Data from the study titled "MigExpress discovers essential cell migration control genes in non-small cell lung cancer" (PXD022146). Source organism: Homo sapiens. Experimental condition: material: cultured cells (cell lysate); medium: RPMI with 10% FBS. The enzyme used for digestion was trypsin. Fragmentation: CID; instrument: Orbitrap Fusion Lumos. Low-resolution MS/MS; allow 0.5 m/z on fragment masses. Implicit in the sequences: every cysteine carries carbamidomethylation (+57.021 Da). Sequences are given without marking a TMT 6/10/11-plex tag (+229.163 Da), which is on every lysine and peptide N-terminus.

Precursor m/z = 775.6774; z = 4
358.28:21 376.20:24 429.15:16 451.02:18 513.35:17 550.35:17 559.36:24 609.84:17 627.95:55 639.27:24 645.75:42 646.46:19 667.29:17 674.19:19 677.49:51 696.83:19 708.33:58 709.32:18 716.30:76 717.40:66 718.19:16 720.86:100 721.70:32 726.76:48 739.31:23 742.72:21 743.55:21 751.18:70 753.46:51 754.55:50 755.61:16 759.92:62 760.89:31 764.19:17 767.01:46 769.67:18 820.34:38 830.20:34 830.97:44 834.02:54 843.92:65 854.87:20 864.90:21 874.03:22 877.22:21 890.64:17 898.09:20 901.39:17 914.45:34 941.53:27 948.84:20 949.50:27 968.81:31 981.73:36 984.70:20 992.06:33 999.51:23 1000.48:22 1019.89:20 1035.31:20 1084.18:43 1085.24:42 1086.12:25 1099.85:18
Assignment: VHSYNASETSQLLSVSEGELILHK
Confidence: 99%
Formula: C131[13C]8H225N33[15N]2O44
Theoretical neutral mass: 3098.6654 Da
Mass error: +4.9 ppm
Share of listed intensity explained: 27%
Bonds covered: 11 of 23
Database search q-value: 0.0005
Observed mass: 3098.680 Da
Residues the ladder does not order: V1-Y4, N5-A6, S7-E8, L12-S14, V15-G18, E19-L20
What each peak is: 376.20 y1, 513.35 y2, 739.31 y4, 981.73 y6, 677.49 y10(2+), 834.02 y13(2+), 898.09 y14(2+), 941.53 y15(2+), 992.06 y16(2+), 716.30 b4, 901.39 b6, 559.36 b8(2+), 609.84 b9(2+), 874.03 b14(2+), 864.90 b14-H2O(2+), 627.95 y9(2+) or y15(3+), 830.20 b5 or b13(2+)